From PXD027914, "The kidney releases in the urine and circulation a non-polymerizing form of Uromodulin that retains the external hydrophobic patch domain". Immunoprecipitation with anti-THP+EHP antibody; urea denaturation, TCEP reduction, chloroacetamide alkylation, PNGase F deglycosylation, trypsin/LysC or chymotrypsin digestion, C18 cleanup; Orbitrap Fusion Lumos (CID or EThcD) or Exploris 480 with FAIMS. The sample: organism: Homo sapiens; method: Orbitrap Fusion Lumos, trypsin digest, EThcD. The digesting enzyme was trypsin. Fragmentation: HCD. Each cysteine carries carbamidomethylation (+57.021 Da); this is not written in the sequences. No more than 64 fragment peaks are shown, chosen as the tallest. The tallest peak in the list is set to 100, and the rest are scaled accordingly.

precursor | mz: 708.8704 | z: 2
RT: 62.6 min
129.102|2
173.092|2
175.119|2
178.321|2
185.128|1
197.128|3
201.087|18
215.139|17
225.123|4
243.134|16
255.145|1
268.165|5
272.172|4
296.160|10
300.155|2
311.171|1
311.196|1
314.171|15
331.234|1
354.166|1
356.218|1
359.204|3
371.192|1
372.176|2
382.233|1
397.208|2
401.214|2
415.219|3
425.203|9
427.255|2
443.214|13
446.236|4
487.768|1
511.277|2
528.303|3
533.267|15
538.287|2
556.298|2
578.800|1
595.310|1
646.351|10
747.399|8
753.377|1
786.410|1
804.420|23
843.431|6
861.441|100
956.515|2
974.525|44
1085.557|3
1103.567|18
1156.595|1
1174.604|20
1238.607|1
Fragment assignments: 861.441 -> y9; 974.525 -> y10; 804.420 -> y8; 1174.604 -> y12; 1103.567 -> y11; 201.087 -> internal-AE; 215.139 -> a2; 243.134 -> b2; 314.171 -> b3; 533.267 -> y5; 443.214 -> b4; 296.160 -> b3-H2O; 646.351 -> y6; 425.203 -> b4-H2O; 747.399 -> y7; 843.431 -> y9-H2O; 446.236 -> y4; 225.123 -> b2-H2O; 272.172 -> y2; 359.204 -> y3; 415.219 -> a4; 528.303 -> a5; 1085.557 -> y11-H2O; 556.298 -> b5; 427.255 -> internal-LAEL; 956.515 -> y10-H2O; 173.092 -> internal-AE-CO; 175.119 -> y1; 538.287 -> b5-H2O; 300.155 -> internal-ELG; 753.377 -> b8-H2O; 185.128 -> internal-LA; 1156.595 -> y12-H2O; 595.310 -> b6-H2O; 255.145 -> y2-NH3; 371.192 -> internal-AELG; 487.768 -> y10^2+; 578.800 -> y12-H2O^2+; 786.410 -> y8-H2O
Top hit: ELAELGGTISSSPR (near certain, 99%)
Modifications: none
Theoretical neutral mass: 1415.7256 Da
Precursor mass error: +0.4 ppm